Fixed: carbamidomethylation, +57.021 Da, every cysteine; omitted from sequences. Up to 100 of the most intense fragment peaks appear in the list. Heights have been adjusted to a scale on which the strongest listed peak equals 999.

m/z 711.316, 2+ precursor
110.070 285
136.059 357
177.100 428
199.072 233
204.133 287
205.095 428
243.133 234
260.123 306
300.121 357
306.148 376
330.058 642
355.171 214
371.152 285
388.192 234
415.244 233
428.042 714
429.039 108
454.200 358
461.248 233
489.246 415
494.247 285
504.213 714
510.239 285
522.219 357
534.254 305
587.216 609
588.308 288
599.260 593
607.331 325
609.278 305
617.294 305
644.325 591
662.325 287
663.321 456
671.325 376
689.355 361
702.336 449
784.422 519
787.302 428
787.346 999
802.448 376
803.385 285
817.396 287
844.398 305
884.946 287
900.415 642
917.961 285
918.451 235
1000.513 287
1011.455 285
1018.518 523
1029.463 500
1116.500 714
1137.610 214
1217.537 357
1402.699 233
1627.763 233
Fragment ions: -
Putative peptide: unidentified
Precursor neutral mass: 1420.617 Da

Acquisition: The sample originates from Escherichia coli. Recorded for this sample: extract: phosphopeptide enrichment. Digestion was done with trypsin. The data come from TripleTOF 5600.